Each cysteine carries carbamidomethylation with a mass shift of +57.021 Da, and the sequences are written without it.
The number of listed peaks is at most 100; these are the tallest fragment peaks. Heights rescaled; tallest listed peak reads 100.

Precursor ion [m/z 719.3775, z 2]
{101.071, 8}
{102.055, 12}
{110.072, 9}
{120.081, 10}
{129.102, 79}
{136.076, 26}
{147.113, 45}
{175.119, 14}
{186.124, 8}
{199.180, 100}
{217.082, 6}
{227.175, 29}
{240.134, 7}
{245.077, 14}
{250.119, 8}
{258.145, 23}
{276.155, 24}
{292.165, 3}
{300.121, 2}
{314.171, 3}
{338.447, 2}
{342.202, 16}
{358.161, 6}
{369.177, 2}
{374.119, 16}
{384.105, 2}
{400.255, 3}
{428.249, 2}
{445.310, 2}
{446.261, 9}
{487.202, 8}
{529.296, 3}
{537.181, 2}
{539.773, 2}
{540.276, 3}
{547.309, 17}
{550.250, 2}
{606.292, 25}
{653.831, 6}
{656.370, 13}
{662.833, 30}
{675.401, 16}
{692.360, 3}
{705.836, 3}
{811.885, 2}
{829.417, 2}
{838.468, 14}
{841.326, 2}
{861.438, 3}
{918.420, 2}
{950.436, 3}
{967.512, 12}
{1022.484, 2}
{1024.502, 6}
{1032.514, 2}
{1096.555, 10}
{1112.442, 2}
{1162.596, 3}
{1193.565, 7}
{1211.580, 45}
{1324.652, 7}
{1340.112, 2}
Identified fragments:
- a2, 199.180
- y1-H2O, 129.102
- y1, 147.113
- y10, 1211.580
- y11²⁺, 662.833
- b2, 227.175
- Y immonium, 136.076
- y10²⁺, 606.292
- y2, 276.155
- y2-H2O, 258.145
- y5, 547.309
- b3, 342.202
- y6, 675.401
- int. DEE, 374.119
- int. DE, 245.077
- y7, 838.468
- E immonium, 102.055
- y8, 967.512
- y9, 1096.555
- y4, 446.261
- int. LDEE, 487.202
- y10-H2O, 1193.565
- y11, 1324.652
- int. LDE, 358.161
- int. DE-CO, 217.082
- y11-H2O²⁺, 653.831
- int. YK, 292.165
- y5-H2O, 529.296
- b10, 1162.596
- int. KTAV, 400.255
- y9-H2O²⁺ 13C, 540.276
- y9-H2O²⁺, 539.773
- int. DEEY, 537.181
- int. EEYK, 550.250
- y4-H2O, 428.249
Likeliest peptide: ILDEEYKTAVEK, 99%
Calculated monoisotopic mass: 1436.7399 Da; Precursor error: +0.4 ppm; Explained intensity: 84%; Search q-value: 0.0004; Precursor neutral mass: 1436.740 Da; Order taken from the database: A9-V10

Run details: Protease for the digest: trypsin. MS used: Q Exactive HF.